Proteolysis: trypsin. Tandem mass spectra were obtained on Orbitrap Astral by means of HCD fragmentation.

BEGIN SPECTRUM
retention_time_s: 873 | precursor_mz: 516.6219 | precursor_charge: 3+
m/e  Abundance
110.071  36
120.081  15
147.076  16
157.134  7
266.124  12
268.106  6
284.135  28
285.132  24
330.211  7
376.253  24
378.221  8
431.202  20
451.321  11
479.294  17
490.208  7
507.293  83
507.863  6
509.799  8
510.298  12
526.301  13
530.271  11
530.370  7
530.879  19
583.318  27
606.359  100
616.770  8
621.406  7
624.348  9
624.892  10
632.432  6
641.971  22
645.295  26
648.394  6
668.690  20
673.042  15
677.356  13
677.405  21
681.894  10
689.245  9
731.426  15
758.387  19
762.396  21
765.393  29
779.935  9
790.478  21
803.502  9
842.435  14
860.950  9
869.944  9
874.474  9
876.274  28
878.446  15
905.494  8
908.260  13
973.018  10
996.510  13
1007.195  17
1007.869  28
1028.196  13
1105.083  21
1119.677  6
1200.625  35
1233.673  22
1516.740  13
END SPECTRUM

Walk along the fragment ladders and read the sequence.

Precursor m/z = 516.6219, charge = 3+, neutral mass = 1546.844 Da.

We read the y series from the C-terminus, starting from water plus a proton (19.018):
y1 147.076: +128.058 = Q
y2 284.135: +137.059 = H
y3 431.202: +147.067 = F
y4 530.271: +99.069 = V
y5 645.295: +115.024 = D
y6 758.387: +113.092 = L/I
Mass difference, last y ion to MH+: 789.46 = residues not identified by this step

b-ion ladder, read starting at the N-terminus, from a single proton (1.007):
b1 376.253: +375.246 = A with the terminal +304.21
b2 507.293: +131.040 = M
b3 606.359: +99.066 = V
b4 677.405: +71.046 = A
b5 790.478: +113.073 = L/I

We match the spectrum to (tmtpro)-AMVALIDVFHQ, calculated mass 1546.850 Da. The masses do not tell L from I, so that choice is not read from the ladders.

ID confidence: very high
Matched peaks:
imm H 110.071
imm F 120.081
y1 147.076
y2-H2O 266.124
y2 284.135
b1 376.253
y3 431.202
a2 479.294
b2 507.293
y4 530.271
b3 606.359
y5 645.295
b4 677.405
y6 758.387
b5 790.478